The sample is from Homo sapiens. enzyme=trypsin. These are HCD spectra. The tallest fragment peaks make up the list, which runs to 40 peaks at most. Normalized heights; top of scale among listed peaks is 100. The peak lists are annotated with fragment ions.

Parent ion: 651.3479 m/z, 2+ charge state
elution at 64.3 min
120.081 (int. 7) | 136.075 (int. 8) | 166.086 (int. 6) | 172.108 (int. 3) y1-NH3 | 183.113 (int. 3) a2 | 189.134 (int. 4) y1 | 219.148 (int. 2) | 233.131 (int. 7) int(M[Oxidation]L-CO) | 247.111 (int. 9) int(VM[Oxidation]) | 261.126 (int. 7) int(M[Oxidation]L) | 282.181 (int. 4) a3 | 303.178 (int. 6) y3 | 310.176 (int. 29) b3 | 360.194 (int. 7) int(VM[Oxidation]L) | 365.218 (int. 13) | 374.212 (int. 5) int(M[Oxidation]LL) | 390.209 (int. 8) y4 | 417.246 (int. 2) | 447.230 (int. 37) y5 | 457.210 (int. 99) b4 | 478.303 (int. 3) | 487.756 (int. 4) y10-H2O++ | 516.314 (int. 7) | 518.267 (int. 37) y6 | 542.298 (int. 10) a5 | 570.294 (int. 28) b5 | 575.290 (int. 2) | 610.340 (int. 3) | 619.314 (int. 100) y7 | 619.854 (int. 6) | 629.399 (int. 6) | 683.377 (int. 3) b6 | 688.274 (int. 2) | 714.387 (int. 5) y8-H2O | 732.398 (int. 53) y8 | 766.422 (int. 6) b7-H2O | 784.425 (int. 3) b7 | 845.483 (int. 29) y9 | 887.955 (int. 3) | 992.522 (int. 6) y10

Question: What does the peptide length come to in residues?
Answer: The peptide has 13 residues.

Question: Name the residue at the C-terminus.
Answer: Arginine (R)

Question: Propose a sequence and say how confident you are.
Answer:
- [Gln->pyro-Glu]-QVVM[Oxidation]LLTAGSGGR[Methyl]: 0.99

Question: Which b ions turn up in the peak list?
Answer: b3, b4, b5, b6 and b7.